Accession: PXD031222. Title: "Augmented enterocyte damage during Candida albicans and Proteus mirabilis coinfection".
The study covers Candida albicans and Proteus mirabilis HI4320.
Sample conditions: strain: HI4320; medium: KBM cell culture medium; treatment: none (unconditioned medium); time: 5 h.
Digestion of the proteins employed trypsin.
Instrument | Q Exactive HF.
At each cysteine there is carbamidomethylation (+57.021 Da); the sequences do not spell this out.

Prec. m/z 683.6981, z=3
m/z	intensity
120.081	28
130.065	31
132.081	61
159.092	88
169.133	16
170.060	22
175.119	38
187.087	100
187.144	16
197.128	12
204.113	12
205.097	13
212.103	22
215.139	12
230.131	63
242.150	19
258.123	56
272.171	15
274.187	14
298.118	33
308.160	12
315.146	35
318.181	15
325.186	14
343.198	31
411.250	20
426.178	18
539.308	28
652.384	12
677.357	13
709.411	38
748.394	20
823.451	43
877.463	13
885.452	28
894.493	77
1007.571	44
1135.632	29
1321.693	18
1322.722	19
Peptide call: AWQTLQWQIANGIQHVR
Match confidence: confident
Also possible: n/a
PTMs: none | Chemical formula: C93H141N29O24 | Precursor error: +1.0 ppm | Intensity explained: 61% | Bonds covered: 12 of 16 | Protein match: Cytosine deaminase (codA, B4EX92) | Position in protein: 104-120 | Taxon: Proteus mirabilis | Residues the ladder does not order: A1-W2, Q3-Q6
Identified fragments:
ion	m/z
imm(W)	159.092
y8	894.493
a2	230.131
b2	258.123
y9	1007.571
y7	823.451
y6	709.411
y1	175.119
WQ internal	315.146
QTL internal	343.198
y10	1135.632
y4	539.308
y3	411.250
LQ internal	242.150
y11	1321.693
TL-CO internal	187.144
y5-NH3^2	318.181
QTL-H2O internal	325.186
y2	274.187
y8-NH3	877.463
y5	652.384
TL internal	215.139
TL-H2O internal	197.128